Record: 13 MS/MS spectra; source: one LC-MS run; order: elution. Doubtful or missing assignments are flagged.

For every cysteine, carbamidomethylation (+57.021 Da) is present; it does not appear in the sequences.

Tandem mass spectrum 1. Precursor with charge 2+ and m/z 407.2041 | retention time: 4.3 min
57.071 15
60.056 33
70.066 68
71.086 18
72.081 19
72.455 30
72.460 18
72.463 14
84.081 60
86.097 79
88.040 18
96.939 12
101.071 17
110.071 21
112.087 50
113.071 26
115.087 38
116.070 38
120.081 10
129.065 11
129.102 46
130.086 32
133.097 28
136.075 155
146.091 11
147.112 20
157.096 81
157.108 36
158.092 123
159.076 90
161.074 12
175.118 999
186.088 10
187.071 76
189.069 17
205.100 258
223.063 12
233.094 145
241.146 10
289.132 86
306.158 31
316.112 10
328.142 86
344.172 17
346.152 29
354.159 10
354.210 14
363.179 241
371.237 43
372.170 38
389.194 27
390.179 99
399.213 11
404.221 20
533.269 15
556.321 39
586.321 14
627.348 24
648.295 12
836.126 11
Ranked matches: no peptide assigned

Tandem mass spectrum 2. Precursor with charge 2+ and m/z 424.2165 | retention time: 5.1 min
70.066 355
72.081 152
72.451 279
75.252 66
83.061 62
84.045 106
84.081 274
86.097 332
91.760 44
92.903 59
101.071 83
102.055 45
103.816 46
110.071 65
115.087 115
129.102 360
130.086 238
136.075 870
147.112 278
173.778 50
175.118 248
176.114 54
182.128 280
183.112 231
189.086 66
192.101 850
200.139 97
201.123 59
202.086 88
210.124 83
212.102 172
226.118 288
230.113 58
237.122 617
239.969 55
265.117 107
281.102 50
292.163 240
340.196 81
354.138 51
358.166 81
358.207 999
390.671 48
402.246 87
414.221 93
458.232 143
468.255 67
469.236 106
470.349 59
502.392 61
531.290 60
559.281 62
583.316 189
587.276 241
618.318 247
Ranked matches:
1. YTPQPNK, 90%
Protein: Peroxiredoxin (bcp3, A0A0K2GCR5); Residues whose order the peaks leave open: Y1-T2, P3-Q4
Assigned peaks:
70.066 Imm-P
84.045 Imm-Q-17
84.081 Imm-K-17
101.071 Imm-Q
129.102 y1-18
130.086 y1-17
136.075 Imm-Y
147.112 y1
212.102 PN internal
226.118 PQ internal
237.122 a2
265.117 b2
292.163 y5^2
340.196 y3-18
358.207 y3
468.255 y4-18
469.236 y4-17
559.281 a5
583.316 y5
587.276 b5

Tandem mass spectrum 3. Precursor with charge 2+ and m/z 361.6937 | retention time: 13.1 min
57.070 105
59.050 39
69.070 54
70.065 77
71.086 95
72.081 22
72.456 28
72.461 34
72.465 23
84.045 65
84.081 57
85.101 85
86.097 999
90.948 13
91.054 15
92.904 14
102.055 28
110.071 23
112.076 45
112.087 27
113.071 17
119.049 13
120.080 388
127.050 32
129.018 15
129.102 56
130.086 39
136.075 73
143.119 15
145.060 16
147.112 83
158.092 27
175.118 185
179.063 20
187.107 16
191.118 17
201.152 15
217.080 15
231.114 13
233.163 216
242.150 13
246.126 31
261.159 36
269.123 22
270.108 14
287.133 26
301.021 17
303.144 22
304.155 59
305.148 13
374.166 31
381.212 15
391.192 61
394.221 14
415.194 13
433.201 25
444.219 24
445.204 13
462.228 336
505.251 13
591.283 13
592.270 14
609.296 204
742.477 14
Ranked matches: not identified

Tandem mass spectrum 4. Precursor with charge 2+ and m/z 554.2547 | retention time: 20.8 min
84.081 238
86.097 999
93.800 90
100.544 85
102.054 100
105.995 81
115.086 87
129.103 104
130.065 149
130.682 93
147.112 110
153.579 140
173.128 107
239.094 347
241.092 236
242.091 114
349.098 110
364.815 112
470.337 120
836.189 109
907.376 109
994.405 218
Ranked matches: no reliable match

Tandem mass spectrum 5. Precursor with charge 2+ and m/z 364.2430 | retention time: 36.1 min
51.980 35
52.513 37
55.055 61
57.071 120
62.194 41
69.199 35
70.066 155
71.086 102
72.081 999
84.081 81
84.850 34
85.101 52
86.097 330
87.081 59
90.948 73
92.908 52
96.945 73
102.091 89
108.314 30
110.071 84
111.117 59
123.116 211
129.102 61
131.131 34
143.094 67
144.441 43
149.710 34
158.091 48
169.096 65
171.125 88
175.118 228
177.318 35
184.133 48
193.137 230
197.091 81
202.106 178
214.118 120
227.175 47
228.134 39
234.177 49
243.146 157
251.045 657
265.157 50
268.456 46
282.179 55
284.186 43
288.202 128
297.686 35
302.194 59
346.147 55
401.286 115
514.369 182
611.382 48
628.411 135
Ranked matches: unknown

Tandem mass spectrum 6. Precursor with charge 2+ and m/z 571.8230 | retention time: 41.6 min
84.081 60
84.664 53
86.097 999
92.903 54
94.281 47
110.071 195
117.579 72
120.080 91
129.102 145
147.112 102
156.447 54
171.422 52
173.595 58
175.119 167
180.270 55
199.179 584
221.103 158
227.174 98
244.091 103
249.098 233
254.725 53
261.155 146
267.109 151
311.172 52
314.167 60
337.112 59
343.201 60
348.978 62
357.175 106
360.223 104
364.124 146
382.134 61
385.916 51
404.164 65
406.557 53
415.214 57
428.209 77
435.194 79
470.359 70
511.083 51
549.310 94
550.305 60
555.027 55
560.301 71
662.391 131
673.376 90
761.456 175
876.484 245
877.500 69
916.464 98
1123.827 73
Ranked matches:
1. LIDQIAEVNK, 99%
Protein: Putative Radical SAM superfamily protein, Coenzyme PQQ synthesis protein E (NITMOv2_0497, A0A0K2G7K8); Residues whose order the peaks leave open: D3-I5, A6-E7
Assigned peaks:
84.081 Imm-K-17
86.097 Imm-L/I
129.102 y1-18
147.112 y1
199.179 a2
227.174 b2
261.155 y2
314.167 IAE internal
357.175 IDQ internal
360.223 y3
428.209 DQIA internal
560.301 y5
916.464 y8

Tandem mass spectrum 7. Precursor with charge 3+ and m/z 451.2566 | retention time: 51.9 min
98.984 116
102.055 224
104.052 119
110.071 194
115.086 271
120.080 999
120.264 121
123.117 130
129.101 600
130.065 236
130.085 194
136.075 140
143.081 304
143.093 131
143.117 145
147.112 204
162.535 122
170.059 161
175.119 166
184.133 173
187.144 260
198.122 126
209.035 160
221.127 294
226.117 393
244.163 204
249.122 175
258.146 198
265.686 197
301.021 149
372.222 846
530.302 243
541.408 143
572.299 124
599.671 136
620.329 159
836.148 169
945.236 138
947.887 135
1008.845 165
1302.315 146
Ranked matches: none found

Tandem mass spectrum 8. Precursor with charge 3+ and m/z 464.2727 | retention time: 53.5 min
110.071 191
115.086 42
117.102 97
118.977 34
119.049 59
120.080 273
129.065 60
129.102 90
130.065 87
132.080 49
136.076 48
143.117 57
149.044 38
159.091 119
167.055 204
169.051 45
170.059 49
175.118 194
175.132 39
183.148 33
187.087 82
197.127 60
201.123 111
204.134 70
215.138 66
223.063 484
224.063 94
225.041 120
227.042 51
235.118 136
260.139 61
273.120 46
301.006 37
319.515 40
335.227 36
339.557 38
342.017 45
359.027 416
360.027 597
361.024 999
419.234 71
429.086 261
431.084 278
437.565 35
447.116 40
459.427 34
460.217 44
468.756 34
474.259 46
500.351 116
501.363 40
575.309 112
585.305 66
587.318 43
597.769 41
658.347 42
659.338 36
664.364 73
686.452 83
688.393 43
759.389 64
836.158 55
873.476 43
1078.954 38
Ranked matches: no reliable match

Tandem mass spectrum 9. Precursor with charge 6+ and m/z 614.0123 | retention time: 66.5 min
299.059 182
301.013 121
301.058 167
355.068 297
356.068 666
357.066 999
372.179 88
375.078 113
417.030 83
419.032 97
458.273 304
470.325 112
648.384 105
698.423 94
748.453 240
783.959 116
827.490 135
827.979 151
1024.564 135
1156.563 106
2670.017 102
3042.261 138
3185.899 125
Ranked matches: no peptide assigned

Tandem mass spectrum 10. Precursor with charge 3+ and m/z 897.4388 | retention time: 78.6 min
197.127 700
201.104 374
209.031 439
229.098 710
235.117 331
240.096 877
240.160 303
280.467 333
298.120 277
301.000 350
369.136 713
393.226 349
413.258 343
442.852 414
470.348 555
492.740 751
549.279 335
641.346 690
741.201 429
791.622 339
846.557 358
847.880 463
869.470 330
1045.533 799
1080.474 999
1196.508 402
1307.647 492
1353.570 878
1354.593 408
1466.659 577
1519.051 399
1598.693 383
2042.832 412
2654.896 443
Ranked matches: no reliable match

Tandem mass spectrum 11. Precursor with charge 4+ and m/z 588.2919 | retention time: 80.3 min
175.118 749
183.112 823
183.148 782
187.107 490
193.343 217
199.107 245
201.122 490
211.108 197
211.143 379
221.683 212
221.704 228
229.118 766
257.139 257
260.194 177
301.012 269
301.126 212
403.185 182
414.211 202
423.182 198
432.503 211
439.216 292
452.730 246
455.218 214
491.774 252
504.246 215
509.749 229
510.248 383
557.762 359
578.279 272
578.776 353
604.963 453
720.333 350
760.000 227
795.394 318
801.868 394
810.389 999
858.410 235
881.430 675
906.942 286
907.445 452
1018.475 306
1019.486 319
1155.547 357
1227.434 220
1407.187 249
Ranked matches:
1. [Gln->pyro-Glu]-QVLDVPLYHFHHAGGGFSVMR, 99%
Protein: PepSY domain-containing protein (NITMOv2_1615, A0A0K2GAZ8); Residues whose order the peaks leave open: Q1-V2, L3-D4, H9-F10, G14-M20
Assigned peaks:
175.118 y1
183.112 a2
183.148 PL-28 internal
187.107 SV internal
201.122 LD-28 internal
211.108 b2
211.143 PL internal
229.118 LD internal
403.185 HHAG internal
414.211 LYH internal
439.216 b4
509.749 y10^2
578.279 y11^2
578.776 y11^2 iso1
604.963 y16^3
720.333 y13^2
795.394 PLYHFH internal
801.868 y14^2
810.389 y8
858.410 y15^2
881.430 y9
906.942 y16^2
907.445 y16^2 iso1
1018.475 y10
1019.486 y10 iso1
1155.547 y11

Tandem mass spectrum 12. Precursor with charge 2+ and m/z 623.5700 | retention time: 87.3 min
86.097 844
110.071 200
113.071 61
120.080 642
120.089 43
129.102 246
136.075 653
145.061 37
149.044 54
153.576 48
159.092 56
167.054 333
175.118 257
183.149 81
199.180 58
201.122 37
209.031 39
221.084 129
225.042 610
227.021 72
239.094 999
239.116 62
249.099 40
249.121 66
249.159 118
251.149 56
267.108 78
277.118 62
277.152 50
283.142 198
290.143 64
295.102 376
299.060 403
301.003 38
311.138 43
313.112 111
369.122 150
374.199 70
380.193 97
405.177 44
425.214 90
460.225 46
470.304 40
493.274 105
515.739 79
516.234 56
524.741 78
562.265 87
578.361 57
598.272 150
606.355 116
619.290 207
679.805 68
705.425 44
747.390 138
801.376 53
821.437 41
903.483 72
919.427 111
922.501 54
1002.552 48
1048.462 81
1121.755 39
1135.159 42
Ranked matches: none found

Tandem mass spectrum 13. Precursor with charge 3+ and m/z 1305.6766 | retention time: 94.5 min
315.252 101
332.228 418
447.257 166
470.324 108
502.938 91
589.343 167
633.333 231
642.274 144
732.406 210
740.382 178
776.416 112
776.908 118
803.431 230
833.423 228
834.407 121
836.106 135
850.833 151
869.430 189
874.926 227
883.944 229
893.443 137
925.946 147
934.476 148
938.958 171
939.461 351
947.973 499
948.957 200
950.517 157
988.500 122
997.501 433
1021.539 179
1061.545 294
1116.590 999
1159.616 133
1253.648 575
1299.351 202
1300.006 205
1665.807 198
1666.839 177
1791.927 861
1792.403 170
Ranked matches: not identified

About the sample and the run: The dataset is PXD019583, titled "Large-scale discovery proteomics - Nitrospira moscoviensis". Organism: Nitrospira moscoviensis. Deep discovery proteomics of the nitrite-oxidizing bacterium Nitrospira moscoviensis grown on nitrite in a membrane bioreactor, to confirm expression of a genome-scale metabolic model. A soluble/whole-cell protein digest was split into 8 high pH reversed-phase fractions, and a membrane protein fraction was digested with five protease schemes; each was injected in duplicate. Sample details: run type: fraction series; strain: M-1; genome: NZ_CP011801.1; material: cells; medium: NOB mineral salts medium with nitrite; setting: membrane bioreactor, steady state; extract: soluble protein fraction, high pH reversed-phase fractionated; fraction: high pH fraction 8. Peptides were produced with trypsin as the protease. Measured on Q Exactive.